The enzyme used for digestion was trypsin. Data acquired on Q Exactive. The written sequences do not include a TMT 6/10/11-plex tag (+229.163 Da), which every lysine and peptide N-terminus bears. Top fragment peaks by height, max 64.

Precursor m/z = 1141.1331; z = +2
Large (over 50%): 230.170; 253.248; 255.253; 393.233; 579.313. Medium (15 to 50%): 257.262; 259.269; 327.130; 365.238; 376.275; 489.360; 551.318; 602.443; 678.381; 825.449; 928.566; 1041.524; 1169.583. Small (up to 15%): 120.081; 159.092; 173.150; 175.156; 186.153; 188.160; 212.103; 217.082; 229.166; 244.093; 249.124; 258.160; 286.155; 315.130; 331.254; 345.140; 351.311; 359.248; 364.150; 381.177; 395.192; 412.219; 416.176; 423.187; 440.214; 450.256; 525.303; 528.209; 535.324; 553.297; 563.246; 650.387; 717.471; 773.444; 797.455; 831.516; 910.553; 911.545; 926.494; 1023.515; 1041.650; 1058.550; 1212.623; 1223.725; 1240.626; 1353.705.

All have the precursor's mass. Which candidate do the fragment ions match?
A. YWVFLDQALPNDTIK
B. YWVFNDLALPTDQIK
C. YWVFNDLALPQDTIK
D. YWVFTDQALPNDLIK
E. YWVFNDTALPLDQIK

The answer is D, YWVFTDQALPNDLIK. Series b and y, matched ions: 6 for A, 6 for B, 6 for C, 16 for D and 6 for E.

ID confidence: 0.99
What each peak is: 376.275 = y1, 489.360 = y2, 602.443 = y3, 717.471 = y4, 831.516 = y5, 928.566 = y6, 1041.650 = y7, 393.233 = b1, 579.313 = b2, 678.381 = b3, 825.449 = b4, 926.494 = b5, 1041.524 = b6, 1169.583 = b7, 1240.626 = b8, 1353.705 = b9, 359.248 = y1-NH3, 910.553 = y6-H2O, 911.545 = y6-NH3, 1223.725 = y9-NH3, 1023.515 = b6-H2O, 365.238 = a1, 551.318 = a2, 650.387 = a3, 797.455 = a4, 1212.623 = a8, 212.103 = int(PN), 217.082 = int(TD), 244.093 = int(DQ), 249.124 = int(FT), 258.160 = int(WV-CO), 286.155 = int(WV), 315.130 = int(DQA), 327.130 = int(PND), 345.140 = int(TDQ), 364.150 = int(FTD), 416.176 = int(TDQA), 440.214 = int(LPND), 553.297 = int(PNDLI), 120.081 = F immonium, 159.092 = W immonium, 230.170 = cleaved tag